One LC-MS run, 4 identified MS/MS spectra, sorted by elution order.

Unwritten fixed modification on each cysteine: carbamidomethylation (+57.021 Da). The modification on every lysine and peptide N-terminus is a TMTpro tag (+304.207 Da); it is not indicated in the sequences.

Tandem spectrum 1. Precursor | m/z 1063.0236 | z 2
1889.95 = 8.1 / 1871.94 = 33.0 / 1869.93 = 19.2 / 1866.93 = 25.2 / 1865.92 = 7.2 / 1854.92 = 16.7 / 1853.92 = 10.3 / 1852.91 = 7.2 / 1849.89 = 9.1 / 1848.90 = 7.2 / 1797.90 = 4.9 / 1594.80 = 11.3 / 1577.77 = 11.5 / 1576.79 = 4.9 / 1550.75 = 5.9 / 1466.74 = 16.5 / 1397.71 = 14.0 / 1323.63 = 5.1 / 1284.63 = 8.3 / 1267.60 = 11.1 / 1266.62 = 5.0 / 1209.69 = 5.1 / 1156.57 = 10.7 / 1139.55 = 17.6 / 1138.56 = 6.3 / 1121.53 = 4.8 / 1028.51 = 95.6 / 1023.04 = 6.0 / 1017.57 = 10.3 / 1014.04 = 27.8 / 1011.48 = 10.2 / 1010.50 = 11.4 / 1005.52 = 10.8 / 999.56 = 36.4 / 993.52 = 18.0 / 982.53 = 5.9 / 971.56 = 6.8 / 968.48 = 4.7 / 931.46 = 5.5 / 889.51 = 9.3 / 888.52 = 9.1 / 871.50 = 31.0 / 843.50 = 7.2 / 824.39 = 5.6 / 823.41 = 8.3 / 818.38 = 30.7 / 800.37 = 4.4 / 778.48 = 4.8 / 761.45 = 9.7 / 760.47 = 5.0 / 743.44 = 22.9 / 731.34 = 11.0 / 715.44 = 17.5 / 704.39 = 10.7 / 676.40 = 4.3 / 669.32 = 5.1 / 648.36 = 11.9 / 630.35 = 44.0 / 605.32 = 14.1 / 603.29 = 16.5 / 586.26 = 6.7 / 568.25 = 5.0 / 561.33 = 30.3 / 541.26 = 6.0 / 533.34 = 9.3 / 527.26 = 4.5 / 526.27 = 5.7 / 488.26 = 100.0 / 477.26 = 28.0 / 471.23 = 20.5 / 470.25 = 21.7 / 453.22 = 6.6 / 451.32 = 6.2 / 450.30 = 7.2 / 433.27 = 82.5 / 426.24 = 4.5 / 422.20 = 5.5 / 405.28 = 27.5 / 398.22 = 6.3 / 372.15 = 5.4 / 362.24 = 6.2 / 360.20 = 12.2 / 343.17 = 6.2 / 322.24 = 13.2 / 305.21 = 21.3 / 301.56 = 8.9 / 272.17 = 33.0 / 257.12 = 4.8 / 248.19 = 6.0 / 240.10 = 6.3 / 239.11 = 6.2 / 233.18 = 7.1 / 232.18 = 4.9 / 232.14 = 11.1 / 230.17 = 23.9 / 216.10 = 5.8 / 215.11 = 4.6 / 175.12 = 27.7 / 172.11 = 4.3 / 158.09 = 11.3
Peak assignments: y1 +R 175.12; y2 +G 232.14; y3 +Q 360.20; y4 +Q 488.26; y5 +N[Deamidated] 603.29; y6 +Q 731.34; b1 +Q 433.27; b2 +Q 561.33; b3 +S 648.36; b4 +L 761.45; b5 +Q 889.51; b6 +Q 1017.57; y1-NH3 158.09; y2-NH3 215.11; y3-NH3 343.17; y4-H2O 470.25; y4-NH3 471.23; y5-NH3 586.26; y7-H3PO4 800.37; y9-H3PO4 1010.50; y10-H3PO4 1138.56; y11-H3PO4 1266.62; y13-H3PO4 1466.74; y14-H3PO4 1594.80; b3-H2O 630.35; b4-H2O 743.44; b5-H2O 871.50; b6-H2O 999.56; b8-H2O 1209.69; a1 405.28; a2 533.34; p-H3PO4 2+ 1014.04; internal-QS 216.10; internal-QQ 257.12; internal-QN[Deamidated]Q 372.15; cleaved tag 305.21
Top hit: QQSLQQPLS[Phospho]QN[Deamidated]QQGR (high, 90%)
Chemical formula: C78[13C]7H143N26[15N]2O33P; Monoisotopic mass: 2124.0286 Da; Bond coverage: 12 of 14; Order not shown by the fragments: P7-S9

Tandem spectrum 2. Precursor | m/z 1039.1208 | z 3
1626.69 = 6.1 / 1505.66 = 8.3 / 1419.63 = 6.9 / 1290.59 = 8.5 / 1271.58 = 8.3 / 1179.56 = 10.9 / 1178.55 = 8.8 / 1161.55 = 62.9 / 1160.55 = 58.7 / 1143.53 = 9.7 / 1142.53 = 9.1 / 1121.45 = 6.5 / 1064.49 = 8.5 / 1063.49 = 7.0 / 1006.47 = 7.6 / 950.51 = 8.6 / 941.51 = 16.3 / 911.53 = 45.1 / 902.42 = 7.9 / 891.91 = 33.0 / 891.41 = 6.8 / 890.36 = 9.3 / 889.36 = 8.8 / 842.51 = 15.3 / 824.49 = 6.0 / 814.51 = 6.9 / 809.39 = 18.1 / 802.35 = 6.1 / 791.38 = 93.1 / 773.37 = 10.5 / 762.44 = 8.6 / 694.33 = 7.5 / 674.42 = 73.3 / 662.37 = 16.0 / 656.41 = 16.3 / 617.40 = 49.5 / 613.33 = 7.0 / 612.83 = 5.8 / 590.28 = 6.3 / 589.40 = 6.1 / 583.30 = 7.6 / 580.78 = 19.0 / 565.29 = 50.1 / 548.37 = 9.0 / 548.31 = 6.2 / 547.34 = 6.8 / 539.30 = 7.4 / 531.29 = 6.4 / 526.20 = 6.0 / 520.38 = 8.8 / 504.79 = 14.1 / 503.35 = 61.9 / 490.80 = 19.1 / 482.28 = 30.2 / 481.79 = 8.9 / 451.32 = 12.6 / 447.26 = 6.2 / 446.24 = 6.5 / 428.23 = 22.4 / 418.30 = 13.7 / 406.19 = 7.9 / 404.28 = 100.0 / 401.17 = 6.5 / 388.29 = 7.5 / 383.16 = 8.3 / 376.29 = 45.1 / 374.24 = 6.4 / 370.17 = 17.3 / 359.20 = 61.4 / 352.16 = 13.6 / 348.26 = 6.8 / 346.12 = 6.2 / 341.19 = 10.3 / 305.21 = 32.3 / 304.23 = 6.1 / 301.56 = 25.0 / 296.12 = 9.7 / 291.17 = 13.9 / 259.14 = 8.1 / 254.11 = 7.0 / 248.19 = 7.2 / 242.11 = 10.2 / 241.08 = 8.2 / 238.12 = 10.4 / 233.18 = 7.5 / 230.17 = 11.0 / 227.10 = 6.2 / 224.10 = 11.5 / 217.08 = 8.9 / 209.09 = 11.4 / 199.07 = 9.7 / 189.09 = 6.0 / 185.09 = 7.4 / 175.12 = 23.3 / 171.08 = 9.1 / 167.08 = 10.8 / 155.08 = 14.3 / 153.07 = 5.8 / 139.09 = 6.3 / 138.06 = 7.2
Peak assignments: y1 +R 175.12; y3 +PS 359.20; y4 +S[Phospho] 526.20; y7 +PEH 889.36; b1 +V 404.28; b2 +V 503.35; b3 +N 617.40; b4 +G 674.42; b6 +PA 842.51; y3-H2O 341.19; y4-H3PO4 428.23; y5-H3PO4 565.29; y6-H3PO4 694.33; y7-H3PO4 791.38; y9-H3PO4 1006.47; y10-H3PO4 1063.49; y11-H3PO4 1160.55; y11-H3PO4 2+ 580.78; y14-H3PO4 1505.66; b4-H2O 656.41; b6-H2O 824.49; b7-H3PO4 911.53; a1 376.29; a3 589.40; a6 814.51; internal-GP 155.08; internal-PS-H2O 167.08; internal-ST-H2O 171.08; internal-PS 185.09; internal-ST 189.09; internal-SE-H2O 199.07; internal-EP-H2O 209.09; internal-SE 217.08; internal-PGS-H2O 224.10; internal-EP 227.10; internal-PGS 242.11; internal-SEE 346.12; internal-PGSQ 370.17; internal-PSES 401.17; cleaved tag 305.21; y7 isotope 890.36; y10-H3PO4 isotope 1064.49; y11-H3PO4 isotope 1161.55
Top hit: VVNGPAS[Phospho]PSESTSEEPGSQPEHS[Phospho]PSR via the M+2 peak (very high, 98%)
Chemical formula: C116[13C]7H196N34[15N]2O54P2; Monoisotopic mass: 3112.3348 Da; Bond coverage: 9 of 25; Order not shown by the fragments: P5-A6, S7-Q19, P20-H22, P24-S25

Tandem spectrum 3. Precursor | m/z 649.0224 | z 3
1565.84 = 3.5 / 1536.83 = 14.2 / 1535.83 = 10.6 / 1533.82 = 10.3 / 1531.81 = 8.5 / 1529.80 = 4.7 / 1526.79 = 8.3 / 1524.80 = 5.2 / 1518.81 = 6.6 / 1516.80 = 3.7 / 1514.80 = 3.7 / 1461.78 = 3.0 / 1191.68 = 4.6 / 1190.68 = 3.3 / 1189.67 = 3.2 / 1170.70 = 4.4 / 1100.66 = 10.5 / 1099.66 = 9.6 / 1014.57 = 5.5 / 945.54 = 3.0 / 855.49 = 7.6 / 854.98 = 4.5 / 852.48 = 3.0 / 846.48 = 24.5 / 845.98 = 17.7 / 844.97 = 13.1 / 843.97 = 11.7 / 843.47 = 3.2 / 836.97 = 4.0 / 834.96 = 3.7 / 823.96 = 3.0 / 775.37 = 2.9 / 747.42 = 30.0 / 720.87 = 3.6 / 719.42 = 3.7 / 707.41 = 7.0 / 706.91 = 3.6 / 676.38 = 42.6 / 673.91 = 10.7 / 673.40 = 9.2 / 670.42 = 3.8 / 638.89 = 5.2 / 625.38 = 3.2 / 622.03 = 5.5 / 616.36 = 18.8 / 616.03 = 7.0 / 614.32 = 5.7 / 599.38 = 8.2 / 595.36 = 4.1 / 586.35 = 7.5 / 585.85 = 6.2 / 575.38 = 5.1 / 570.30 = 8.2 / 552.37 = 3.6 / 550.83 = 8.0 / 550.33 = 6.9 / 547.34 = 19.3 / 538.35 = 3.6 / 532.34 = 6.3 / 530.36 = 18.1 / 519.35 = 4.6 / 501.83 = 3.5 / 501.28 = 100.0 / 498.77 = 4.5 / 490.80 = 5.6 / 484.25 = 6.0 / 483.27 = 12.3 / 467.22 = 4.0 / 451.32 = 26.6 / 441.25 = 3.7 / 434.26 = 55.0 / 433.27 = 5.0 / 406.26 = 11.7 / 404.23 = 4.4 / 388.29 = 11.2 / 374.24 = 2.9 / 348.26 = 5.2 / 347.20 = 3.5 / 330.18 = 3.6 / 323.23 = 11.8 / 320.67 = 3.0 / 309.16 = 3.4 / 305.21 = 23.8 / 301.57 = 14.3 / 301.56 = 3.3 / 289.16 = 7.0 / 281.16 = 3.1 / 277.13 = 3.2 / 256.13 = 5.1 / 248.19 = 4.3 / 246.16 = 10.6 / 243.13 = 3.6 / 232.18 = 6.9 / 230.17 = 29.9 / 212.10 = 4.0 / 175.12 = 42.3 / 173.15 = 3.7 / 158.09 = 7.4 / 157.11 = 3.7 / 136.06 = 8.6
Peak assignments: y1 +R 175.12; y2 +A 246.16; y3 +T 347.20; y4 +G 404.23; y5 +P 501.28; b1 +E 434.26; b2 +I 547.34; b3 +E 676.38; b4 +A 747.42; b6 2+ +PK 638.89; y1-H2O 157.11; y1-NH3 158.09; y3-NH3 330.18; y5-H2O 483.27; y5-NH3 484.25; y6-H3PO4 570.30; y8-H3PO4 1099.66; y8-H3PO4 2+ 550.33; y9-H3PO4 1170.70; y9-H3PO4 2+ 585.85; y11-H3PO4 2+ 706.91; b7-H3PO4 2+ 673.40; a1 406.26; a2 519.35; a4 719.42; p-H3PO4 3+ 616.03; internal-IE 243.13; internal-PGT 256.13; internal-PK 530.36; cleaved tag 305.21; y8-H3PO4 2+ isotope 550.83; y9-H3PO4 2+ isotope 586.35; p-H3PO4 3+ isotope 616.36; b7-H3PO4 2+ isotope 673.91; y11-H3PO4 2+ isotope 707.41; y8-H3PO4 isotope 1100.66
Top hit: EIEAPKS[Phospho]PGTAR via the M+1 peak (very high, 99%)
Chemical formula: C69[13C]14H141N18[15N]4O28P; Monoisotopic mass: 1943.0374 Da; Bond coverage: 10 of 11; Order not shown by the fragments: P5-K6

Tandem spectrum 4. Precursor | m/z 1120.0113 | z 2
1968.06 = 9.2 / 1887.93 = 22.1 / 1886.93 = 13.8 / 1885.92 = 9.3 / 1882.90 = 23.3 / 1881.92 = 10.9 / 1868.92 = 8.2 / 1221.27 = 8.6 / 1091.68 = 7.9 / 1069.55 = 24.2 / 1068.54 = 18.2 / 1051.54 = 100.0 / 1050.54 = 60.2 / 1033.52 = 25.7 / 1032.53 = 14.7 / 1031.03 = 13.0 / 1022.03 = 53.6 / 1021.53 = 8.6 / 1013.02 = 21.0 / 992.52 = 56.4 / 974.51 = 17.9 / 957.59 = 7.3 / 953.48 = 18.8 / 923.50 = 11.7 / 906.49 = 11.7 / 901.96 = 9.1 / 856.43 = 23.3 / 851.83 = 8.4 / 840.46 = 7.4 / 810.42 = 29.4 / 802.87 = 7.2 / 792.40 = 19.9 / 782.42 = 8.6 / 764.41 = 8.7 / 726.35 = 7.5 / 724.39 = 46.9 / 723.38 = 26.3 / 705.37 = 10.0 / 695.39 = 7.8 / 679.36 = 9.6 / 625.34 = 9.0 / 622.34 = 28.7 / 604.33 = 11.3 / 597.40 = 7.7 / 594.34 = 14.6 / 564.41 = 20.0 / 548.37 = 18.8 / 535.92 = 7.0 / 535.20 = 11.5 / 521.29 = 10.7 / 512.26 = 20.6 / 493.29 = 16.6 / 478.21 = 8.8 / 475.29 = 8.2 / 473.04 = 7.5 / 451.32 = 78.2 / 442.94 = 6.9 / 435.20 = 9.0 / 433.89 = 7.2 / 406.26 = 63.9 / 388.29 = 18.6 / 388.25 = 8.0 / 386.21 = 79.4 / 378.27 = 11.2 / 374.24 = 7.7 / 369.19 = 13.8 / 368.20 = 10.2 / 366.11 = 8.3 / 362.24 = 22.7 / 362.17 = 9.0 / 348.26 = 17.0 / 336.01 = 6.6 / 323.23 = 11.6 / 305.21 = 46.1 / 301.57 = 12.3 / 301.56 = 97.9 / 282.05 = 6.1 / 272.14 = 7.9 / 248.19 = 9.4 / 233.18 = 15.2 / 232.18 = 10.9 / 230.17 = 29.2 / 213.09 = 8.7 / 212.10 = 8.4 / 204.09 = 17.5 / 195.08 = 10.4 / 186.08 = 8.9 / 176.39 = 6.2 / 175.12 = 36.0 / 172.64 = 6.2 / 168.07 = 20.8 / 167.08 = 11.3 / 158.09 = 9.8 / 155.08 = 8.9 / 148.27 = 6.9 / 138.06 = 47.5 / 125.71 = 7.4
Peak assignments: y1 +R 175.12; y3 +PN 386.21; b1 +T 406.26; b2 +S 493.29; b3 +E 622.34; b4 +T 723.38; b5 +S 810.42; b6 +I 923.50; y1-NH3 158.09; y2-NH3 272.14; y3-H2O 368.20; y3-NH3 369.19; y4-H2O 535.20; y5-H3PO4 512.26; y6-H3PO4 625.34; y9-H3PO4 856.43; y10-H3PO4 953.48; y11-H3PO4 1050.54; b2-H2O 475.29; b3-H2O 604.33; b4-H2O 705.37; b5-H2O 792.40; b7-H3PO4 992.52; a1 378.27; a3 594.34; a4 695.39; a5 782.42; cleaved tag 305.21; b4 isotope 724.39; y11-H3PO4 isotope 1051.54
Top hit: TSETSIS[Phospho]PPGSSIGS[Phospho]PNR via the M+1 peak (very high, 99%)
Chemical formula: C80[13C]7H147N23[15N]2O39P2; Monoisotopic mass: 2236.9939 Da; Bond coverage: 8 of 17; Order not shown by the fragments: S7-S15, P16-N17

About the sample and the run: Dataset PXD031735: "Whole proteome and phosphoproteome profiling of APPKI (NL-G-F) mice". Source organism: Mus musculus. Sample conditions: material: brain. The proteins had been digested by trypsin. The instrument in this experiment was Q Exactive HF; ions were fragmented by HCD.